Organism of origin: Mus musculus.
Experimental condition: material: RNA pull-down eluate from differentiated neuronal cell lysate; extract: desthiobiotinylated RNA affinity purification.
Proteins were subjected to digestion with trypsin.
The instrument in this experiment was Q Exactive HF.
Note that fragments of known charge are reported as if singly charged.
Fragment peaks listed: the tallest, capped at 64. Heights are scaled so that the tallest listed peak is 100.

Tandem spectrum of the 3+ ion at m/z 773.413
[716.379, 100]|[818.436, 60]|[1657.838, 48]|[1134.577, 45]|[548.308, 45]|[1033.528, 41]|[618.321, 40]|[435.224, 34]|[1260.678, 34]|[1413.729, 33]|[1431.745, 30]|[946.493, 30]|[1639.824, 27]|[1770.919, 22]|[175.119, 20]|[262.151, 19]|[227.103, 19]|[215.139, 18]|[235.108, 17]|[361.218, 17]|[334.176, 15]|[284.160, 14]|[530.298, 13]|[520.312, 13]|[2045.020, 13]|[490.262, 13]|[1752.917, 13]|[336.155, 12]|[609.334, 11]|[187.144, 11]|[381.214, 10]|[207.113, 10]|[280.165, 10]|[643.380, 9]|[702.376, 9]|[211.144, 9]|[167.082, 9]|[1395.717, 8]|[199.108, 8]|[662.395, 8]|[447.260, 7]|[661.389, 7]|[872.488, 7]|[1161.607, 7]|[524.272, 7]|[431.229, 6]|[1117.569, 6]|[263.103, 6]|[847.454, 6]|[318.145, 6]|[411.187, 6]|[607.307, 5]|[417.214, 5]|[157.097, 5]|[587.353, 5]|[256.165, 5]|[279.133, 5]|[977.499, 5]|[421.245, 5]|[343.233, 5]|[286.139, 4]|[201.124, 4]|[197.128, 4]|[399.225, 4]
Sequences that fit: {"ITSFVIPEPSLTSQTVQEVSR": "99%"}
Modifications: none
Formula: C102H168N26O35
Share of listed intensity explained: 82%
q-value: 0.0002
Taxon: Mus musculus
Residues whose order the peaks leave open: I1-T2, S3-V5, P7-E8, P9-L11, T15-V16
Assignments:
y1+	175.119
a2+	187.144
b2-H2O+	197.128
int(PE-CO)	199.108
int(SL)	201.124
int(SF-CO)	207.113
int(IP)	211.144
b2+	215.139
int(PE)	227.103
int(SF)	235.108
y2+	262.151
b3-H2O+	284.160
int(TSF-H2O)	318.145
int(SFV)	334.176
int(TSF)	336.155
y3+	361.218
int(PSLT)	399.225
int(PEPS)	411.187
b4-H2O+	431.229
int(TSFV)	435.224
int(SFVI)	447.260
y4+	490.262
a5+	520.312
int(PEPSL)	524.272
b5-H2O+	530.298
b5+	548.308
y5+	618.321
b6-H2O+	643.380
b6+	661.389
y13++	716.379
y7+	818.436
y8+	946.493
y9+	1033.528
y10+	1134.577
y13-H2O+	1413.729
y13+	1431.745
y15-H2O+	1639.824
y15+	1657.838
y16-H2O+	1752.917
y16+	1770.919